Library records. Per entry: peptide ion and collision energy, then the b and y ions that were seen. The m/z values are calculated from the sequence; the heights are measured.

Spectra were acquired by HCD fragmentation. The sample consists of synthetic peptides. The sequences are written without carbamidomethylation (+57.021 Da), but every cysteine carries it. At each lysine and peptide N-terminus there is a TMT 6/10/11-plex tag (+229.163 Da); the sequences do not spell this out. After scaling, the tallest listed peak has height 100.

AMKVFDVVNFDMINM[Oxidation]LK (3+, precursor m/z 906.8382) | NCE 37
301.207, int 3 "b_1"
376.276, int 19 "y_1"
395.257, int 4 "b_3²⁺"
432.248, int 2 "b_2"
444.791, int 6 "b_4²⁺"
489.360, int 10 "y_2"
518.325, int 5 "b_5²⁺"
575.838, int 100 "b_6²⁺"
625.373, int 30 "b_7²⁺"
636.395, int 2 "y_3"
674.907, int 20 "b_8²⁺"
731.928, int 22 "b_9²⁺"
750.438, int 7 "y_4"
789.506, int 2 "b_3"
805.462, int 4 "b_10²⁺"
862.976, int 40 "b_11²⁺"
888.574, int 2 "b_4"
928.496, int 5 "b_12²⁺"
985.038, int 1 "b_13²⁺"
994.563, int 3 "y_6"
1042.060, int 1 "b_14²⁺"
1109.590, int 1 "y_7"
1150.669, int 7 "b_6"
1249.738, int 4 "b_7"
1348.806, int 1 "b_8"

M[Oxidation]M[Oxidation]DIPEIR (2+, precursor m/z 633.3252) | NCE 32
175.119, int 24 "y_1"
288.203, int 100 "y_2"
377.206, int 4 "b_1"
514.298, int 9 "y_4"
627.382, int 66 "y_5"
639.268, int 17 "b_3"
742.409, int 3 "y_6"
752.352, int 9 "b_4"
889.445, int 2 "y_7"
978.447, int 13 "b_6"
1091.531, int 2 "b_7"

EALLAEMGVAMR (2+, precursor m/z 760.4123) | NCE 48
175.119, int 100 "y_1"
306.159, int 9 "y_2"
359.213, int 81 "b_1"
377.197, int 8 "y_3"
430.250, int 78 "b_2"
533.286, int 8 "y_5"
543.334, int 76 "b_3"
656.418, int 55 "b_4"
664.327, int 24 "y_6"
727.455, int 35 "b_5"
856.498, int 34 "b_6"
864.407, int 7 "y_8"
977.491, int 6 "y_9"
987.538, int 5 "b_7"
1044.560, int 5 "b_8"
1161.612, int 6 "y_11"

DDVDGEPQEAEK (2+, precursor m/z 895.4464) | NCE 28
345.197, int 22 "b_1"
376.276, int 30 "y_1"
460.224, int 45 "b_2"
465.758, int 1 "y_6²⁺"
505.318, int 11 "y_2"
559.292, int 15 "b_3"
576.355, int 23 "y_3"
674.319, int 100 "b_4"
705.398, int 8 "y_4"
731.341, int 8 "b_5"
860.383, int 82 "b_6"
930.509, int 81 "y_6"
957.436, int 2 "b_7"
1059.552, int 4 "y_7"
1085.495, int 4 "b_8"
1116.573, int 57 "y_8"
1214.537, int 8 "b_9"
1231.600, int 9 "y_9"
1285.575, int 3 "b_10"
1330.669, int 10 "y_10"
1414.617, int 5 "b_11"
1445.696, int 4 "y_11"

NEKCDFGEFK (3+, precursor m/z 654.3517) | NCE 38
344.213, int 12 "b_1"
376.276, int 21 "y_1"
415.760, int 6 "b_3²⁺"
473.256, int 12 "b_2"
495.776, int 6 "b_4²⁺"
523.344, int 22 "y_2"
553.289, int 100 "b_5²⁺"
626.823, int 8 "b_6²⁺"
652.387, int 6 "y_3"
709.408, int 18 "y_4"
719.855, int 16 "b_8²⁺"
744.900, int 5 "y_8²⁺"
793.390, int 4 "b_9²⁺"
809.421, int 4 "y_9²⁺"
830.514, int 2 "b_3"
856.477, int 31 "y_5"
971.504, int 3 "y_6"
1105.571, int 5 "b_5"
1131.534, int 3 "y_7"
1438.704, int 1 "b_8"